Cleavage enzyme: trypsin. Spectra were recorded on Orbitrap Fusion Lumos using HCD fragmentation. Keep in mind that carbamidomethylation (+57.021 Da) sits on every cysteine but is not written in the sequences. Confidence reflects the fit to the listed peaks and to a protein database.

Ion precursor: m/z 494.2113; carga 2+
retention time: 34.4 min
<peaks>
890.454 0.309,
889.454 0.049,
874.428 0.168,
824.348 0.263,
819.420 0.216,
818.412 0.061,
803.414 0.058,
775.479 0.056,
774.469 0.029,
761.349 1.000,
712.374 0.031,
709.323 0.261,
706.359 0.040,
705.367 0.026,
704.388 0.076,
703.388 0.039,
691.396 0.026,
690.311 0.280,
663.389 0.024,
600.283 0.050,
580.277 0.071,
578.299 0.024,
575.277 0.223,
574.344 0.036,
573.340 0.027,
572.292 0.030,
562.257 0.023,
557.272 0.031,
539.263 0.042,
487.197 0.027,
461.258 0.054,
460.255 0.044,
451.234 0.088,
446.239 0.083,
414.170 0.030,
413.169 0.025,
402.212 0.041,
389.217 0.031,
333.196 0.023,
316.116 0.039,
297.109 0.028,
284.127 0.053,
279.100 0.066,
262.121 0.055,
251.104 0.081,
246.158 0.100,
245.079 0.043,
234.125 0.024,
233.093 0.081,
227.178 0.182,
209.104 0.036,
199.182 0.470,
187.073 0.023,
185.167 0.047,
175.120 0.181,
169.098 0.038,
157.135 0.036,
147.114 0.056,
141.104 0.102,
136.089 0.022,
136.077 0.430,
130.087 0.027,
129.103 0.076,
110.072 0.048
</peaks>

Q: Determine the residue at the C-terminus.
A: Residue: arginine (R).

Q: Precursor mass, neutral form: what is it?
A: 986.408 Da, from (m/z − 1.00728) × 2.

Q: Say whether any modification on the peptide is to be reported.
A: Yes, this peptide has deamidation on Q6.

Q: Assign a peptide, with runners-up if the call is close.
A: YDEEFQ[+0.9840]R
Estimated probability: 98%

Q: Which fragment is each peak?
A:
  136.077 imm Y
  175.120 y1
  251.104 a2
  279.100 b2
  451.234 y3
  580.277 y4
  709.323 y5
  824.348 y6

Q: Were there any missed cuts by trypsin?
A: Zero missed sites.

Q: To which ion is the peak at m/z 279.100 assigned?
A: m/z 279.100: b2, the first 2 residues (YD), charge 1+.

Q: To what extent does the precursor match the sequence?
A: The calculated m/z comes out at 494.2063, for an error of +10.0 ppm.

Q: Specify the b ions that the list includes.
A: b2.